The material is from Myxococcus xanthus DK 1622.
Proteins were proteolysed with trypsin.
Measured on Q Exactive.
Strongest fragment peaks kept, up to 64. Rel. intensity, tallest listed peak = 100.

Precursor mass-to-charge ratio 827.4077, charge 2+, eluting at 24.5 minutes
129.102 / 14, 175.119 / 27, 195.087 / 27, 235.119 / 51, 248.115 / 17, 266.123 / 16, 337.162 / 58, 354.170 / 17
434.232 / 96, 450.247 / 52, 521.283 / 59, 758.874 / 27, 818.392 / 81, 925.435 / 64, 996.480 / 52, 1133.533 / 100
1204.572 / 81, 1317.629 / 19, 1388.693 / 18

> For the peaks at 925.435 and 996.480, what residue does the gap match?
The interval measures 71.045 and matches alanine (A), residue mass 71.037.

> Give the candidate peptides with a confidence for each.
HGAALAHAGTAFDSATR
Reliability: 99%
Next best: n/a

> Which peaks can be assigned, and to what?
175.119: y1
434.232: y4
925.435: y9
996.480: y10
1133.533: y11
1204.572: y12
1388.693: y14
758.874: y16^2+
195.087: b2
266.123: b3
337.162: b4
450.247: b5
521.283: b6
248.115: b3-H2O

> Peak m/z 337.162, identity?
m/z 337.162 is due to b4, that is, the first 4 residues (HGAA), charge 1+.